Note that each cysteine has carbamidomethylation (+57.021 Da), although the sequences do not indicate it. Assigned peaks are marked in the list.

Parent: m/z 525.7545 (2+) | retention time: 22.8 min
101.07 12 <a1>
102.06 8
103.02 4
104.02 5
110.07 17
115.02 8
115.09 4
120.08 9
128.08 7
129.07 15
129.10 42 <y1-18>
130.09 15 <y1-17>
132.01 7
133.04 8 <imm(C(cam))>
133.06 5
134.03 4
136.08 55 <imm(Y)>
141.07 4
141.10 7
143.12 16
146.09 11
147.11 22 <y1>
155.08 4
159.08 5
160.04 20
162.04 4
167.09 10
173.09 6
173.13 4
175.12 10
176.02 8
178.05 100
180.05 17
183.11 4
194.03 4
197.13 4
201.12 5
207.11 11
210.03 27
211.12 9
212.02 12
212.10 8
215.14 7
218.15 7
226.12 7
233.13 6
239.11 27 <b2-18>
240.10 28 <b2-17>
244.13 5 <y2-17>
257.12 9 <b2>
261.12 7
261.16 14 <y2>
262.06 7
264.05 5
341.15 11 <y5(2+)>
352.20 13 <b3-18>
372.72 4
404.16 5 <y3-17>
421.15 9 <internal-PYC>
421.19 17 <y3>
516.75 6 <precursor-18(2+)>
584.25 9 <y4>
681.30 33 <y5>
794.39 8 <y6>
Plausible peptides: {"QQLPYCNK": "firm"}
Chemical formula: C45H71N13O14S
Calculated monoisotopic mass: 1049.4964 Da
Error: -1.9 ppm
Matched intensity: 43%
Protein's organism: Macrostomum lignano
Observed mass: 1049.494 Da
Order not shown by the fragments: none

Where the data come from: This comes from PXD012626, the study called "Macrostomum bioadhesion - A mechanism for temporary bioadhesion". Sample source (organism): Macrostomum lignano. Digestion protease: trypsin. Instrument: Q Exactive, HCD.